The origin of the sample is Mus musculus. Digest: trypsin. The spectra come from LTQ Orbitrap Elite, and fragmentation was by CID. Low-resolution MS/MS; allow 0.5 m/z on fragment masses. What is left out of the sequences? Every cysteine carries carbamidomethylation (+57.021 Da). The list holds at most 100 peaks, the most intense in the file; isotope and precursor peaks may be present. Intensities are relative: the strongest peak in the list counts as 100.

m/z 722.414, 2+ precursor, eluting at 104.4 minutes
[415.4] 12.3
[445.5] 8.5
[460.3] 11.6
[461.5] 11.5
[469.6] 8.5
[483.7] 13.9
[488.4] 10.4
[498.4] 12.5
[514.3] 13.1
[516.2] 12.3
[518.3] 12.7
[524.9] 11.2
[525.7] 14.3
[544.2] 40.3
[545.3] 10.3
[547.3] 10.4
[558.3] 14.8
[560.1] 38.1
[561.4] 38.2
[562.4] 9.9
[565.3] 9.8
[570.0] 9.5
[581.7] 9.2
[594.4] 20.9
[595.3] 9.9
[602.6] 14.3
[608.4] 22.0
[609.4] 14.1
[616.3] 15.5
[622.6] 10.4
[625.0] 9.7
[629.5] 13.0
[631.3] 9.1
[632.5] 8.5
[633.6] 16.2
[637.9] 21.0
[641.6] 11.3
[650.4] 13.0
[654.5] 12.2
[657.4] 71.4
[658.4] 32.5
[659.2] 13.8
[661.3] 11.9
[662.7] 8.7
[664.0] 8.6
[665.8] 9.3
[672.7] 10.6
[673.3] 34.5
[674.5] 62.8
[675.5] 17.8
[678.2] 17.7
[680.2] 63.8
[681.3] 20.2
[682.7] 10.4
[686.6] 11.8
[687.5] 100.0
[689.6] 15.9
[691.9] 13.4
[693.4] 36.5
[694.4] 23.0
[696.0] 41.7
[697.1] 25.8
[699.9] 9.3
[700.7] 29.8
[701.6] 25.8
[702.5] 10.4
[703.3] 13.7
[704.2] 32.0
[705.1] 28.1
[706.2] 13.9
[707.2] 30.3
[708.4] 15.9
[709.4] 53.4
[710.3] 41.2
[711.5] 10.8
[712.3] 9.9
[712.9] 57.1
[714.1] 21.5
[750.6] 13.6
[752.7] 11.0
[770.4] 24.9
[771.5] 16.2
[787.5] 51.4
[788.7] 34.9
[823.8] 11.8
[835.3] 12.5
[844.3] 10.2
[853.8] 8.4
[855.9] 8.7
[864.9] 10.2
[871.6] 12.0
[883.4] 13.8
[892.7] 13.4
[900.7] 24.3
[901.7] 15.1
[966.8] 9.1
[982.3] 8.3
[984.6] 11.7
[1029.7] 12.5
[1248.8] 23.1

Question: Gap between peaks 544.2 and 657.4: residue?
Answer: The residue matching the gap of 113.2 is leucine or isoleucine (L/I), residue mass 113.1.

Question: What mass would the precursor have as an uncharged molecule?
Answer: In daltons, 1442.813, from (m/z − 1.00728) × 2.

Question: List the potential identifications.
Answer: VEWELLLTTIAR
Estimated confidence: very strong, 99%

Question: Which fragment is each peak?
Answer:
415.4	b3
460.3	y4
544.2	b4
545.3	b4 iso1
561.4	y5
562.4	y5 iso1
657.4	b5
658.4	b5 iso1
674.5	y6
675.5	y6 iso1
770.4	b6
771.5	b6 iso1
787.5	y7
883.4	b7
900.7	y8
901.7	y8 iso1
984.6	b8
1029.7	y9